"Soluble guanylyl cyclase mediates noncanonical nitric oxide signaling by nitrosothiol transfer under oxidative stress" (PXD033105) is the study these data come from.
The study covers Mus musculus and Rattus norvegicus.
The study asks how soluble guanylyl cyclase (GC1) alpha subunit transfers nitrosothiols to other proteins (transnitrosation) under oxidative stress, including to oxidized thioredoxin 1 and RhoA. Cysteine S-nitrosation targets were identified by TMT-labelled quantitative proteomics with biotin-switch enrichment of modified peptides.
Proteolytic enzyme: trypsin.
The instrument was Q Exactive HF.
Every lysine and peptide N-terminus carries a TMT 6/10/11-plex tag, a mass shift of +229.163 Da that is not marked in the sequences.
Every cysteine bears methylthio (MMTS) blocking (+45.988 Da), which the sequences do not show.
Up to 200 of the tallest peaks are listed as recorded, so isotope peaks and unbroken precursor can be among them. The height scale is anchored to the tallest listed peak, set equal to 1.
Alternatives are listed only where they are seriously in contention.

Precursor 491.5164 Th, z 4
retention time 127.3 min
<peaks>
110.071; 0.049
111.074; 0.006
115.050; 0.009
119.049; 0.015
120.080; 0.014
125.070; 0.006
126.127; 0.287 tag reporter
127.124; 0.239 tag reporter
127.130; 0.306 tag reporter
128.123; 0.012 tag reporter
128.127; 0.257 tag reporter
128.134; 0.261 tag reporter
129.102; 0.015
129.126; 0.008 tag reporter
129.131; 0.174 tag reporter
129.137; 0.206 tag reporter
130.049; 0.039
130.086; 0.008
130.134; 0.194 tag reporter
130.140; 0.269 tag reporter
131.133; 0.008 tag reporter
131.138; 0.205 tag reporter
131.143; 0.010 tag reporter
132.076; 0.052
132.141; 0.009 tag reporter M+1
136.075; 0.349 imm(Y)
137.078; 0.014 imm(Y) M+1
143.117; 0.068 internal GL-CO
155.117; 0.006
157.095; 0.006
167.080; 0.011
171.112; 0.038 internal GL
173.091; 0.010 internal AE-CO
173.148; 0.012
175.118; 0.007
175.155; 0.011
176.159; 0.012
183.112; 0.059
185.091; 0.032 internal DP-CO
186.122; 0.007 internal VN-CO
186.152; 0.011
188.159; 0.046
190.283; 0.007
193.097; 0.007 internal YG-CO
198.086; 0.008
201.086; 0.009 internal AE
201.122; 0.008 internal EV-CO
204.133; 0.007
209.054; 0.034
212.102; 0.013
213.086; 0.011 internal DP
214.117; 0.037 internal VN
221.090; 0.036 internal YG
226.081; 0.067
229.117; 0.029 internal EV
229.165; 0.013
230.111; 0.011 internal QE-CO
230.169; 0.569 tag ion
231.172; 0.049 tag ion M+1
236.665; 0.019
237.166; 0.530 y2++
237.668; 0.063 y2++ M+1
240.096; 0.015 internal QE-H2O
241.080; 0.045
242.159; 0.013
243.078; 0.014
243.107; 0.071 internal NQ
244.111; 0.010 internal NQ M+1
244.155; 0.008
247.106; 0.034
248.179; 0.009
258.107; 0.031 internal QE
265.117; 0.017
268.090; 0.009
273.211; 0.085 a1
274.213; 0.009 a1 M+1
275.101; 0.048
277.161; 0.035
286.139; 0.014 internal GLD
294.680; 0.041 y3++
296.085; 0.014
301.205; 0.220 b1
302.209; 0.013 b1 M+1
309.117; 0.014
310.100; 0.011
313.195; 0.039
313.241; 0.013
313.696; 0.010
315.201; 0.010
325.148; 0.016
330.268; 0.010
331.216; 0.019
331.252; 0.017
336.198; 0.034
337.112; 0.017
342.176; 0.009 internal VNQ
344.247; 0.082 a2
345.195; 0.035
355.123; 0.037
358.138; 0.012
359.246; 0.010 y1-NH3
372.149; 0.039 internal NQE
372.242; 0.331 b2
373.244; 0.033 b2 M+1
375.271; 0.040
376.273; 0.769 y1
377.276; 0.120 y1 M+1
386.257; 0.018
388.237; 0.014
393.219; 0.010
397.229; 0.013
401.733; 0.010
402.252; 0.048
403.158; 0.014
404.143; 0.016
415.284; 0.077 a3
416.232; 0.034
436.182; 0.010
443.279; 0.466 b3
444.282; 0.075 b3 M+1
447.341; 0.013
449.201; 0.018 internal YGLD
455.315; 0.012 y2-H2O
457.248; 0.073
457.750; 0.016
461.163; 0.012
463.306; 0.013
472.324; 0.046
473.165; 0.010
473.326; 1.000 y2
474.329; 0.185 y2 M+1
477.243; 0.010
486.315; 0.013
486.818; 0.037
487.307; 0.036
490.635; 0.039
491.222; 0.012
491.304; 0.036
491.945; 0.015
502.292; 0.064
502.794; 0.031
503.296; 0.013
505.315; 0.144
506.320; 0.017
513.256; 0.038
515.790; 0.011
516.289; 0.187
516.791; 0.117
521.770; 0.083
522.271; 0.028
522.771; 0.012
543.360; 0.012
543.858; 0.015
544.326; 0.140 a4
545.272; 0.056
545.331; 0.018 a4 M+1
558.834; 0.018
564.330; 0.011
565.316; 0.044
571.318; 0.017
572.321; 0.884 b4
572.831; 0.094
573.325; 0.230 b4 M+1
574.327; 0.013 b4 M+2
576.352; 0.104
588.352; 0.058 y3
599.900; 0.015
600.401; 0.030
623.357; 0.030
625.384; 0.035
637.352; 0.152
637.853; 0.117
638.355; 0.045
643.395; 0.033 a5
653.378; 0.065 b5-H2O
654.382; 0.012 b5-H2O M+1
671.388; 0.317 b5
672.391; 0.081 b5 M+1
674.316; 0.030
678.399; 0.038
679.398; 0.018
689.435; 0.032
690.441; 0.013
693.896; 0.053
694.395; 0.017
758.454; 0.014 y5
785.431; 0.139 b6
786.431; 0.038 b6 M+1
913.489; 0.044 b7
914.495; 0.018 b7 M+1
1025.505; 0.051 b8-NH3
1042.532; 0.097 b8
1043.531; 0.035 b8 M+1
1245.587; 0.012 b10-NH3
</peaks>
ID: AAAEVNQEYGLDPK - very strong
Modifications: only the fixed ones
Molecular formula: C81[13C]8H141N19[15N]2O28
Theoretical neutral mass: 1962.0464 Da
Error: -5.0 ppm
Backbone bonds with an ion: 12 of 13
Residues whose order the peaks leave open: G10-L11